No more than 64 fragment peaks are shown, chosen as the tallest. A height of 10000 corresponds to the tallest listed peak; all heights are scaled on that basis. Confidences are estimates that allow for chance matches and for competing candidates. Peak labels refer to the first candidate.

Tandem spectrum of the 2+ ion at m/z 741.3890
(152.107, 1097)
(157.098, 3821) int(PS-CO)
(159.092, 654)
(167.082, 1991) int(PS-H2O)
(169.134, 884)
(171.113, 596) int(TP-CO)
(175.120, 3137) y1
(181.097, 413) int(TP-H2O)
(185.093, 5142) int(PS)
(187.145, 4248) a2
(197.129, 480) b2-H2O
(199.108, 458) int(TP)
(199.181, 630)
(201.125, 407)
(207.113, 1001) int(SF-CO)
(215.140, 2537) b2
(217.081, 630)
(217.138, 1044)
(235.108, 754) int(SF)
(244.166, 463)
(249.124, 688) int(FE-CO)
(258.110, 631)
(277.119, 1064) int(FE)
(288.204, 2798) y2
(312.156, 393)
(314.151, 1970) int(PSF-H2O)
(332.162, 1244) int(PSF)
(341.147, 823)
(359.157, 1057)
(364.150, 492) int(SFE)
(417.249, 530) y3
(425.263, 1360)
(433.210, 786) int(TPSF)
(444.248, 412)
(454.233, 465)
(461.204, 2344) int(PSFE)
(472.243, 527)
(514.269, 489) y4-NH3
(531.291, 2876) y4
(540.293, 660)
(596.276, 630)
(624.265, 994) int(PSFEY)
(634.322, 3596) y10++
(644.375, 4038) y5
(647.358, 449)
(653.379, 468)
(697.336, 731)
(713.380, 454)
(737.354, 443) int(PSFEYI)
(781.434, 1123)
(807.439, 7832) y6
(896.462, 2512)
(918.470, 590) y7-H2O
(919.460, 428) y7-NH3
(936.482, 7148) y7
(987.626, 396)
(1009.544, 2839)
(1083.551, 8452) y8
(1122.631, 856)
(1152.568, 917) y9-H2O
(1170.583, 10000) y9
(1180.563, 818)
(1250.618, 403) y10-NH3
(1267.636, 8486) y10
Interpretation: LTPSFEYINELR (confidence 0.99)
Molecular formula: C68H104N16O21
Calculated mass: 1480.7562 Da
Mass error: +4.9 ppm
Matched intensity: 80%
From protein: Saccharopine dehydrogenase (NAD(+), L-glutamate-forming) (A0A8R1WK16)
Location: 460-471
Taxon: Bombyx mori
Measured neutral mass: 1480.763 Da

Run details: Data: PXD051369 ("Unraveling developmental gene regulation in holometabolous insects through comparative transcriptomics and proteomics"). This one is from Bombyx mori. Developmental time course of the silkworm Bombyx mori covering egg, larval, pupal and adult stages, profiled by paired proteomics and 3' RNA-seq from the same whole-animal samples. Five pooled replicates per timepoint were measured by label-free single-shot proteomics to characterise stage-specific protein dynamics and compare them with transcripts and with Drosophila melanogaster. Conditions of this sample: material: whole animal; time: pupa, day 3 post-pupation; stage: pupa. The peptides come from proteins digested with trypsin. Data were collected with HCD fragmentation on Orbitrap Exploris 480.